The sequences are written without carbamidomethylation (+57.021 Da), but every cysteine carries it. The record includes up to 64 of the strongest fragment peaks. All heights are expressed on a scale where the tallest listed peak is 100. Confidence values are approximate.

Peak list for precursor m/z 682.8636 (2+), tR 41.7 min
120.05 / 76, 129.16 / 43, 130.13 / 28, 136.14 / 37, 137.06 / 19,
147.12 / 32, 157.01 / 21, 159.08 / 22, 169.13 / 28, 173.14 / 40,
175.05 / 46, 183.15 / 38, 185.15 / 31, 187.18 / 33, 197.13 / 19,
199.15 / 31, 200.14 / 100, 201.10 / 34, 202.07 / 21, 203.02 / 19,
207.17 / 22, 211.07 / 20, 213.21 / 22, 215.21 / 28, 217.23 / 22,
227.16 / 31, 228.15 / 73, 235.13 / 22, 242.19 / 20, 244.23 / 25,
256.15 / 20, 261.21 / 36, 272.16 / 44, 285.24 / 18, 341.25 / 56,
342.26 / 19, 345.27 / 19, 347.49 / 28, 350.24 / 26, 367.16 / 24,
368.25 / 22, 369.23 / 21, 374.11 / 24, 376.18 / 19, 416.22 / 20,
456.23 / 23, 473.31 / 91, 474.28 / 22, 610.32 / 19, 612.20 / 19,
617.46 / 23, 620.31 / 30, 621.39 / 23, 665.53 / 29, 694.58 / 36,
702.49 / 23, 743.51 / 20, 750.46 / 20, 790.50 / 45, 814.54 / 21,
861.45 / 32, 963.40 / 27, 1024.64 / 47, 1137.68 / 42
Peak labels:
200.14	a2
473.31	y4
120.05	imm(F)
228.15	b2
341.25	b3
1024.64	y9
790.50	y7
129.16	y1-18
1137.68	y10
136.14	imm(Y)
261.21	y2
861.45	y8
147.12	y1
620.31	y5
367.16	y6^2
456.23	y4-17
474.28	y4+i
211.07	b2-17
376.18	y3
Best candidate: NLLYAGIFPDNK (confidence 0.99)
Molecular formula: C64H97N15O18 | Precursor error: -0.7 ppm | Explained intensity: 43%

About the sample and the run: The sample was prepared from Buchnera aphidicola str. APS (Acyrthosiphon pisum). Sample details: strain: APS (symbiont of Acyrthosiphon pisum); material: Buchnera cells isolated from pea aphids; host: Acyrthosiphon pisum line LSR1, 4th instar. enzyme=trypsin. Analysis was carried out on Orbitrap Fusion. Fragment m/z values are accurate only to about 0.5.